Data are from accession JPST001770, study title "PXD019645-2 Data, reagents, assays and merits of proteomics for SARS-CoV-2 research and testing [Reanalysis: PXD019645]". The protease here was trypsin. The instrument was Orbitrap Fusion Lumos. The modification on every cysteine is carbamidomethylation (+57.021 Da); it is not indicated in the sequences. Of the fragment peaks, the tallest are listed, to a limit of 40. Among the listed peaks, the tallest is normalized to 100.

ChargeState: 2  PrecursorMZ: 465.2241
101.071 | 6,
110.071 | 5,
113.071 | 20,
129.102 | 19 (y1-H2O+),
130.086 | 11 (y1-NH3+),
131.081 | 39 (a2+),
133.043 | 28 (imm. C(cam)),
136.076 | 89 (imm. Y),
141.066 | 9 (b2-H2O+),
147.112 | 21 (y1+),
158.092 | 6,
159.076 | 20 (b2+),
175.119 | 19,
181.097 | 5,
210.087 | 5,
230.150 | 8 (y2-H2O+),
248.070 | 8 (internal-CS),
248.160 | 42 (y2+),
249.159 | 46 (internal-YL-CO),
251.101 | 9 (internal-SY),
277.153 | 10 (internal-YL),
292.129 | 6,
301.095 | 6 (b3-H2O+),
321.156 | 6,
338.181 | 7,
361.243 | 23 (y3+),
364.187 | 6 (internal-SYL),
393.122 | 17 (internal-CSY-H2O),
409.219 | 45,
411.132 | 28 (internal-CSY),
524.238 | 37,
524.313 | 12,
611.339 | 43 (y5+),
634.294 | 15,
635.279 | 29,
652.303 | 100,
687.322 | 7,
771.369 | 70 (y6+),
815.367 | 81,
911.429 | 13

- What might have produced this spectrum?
  GTCSYLTK, probability 0.99

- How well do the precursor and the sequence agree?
  With a calculated m/z of 465.2235, the error comes to +1.3 ppm.

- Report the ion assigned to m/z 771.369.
  The peak at m/z 771.369 belongs to y6+, i.e. the last 6 residues (CSYLTK), charge 1+.

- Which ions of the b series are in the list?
  b2.

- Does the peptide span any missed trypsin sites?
  None.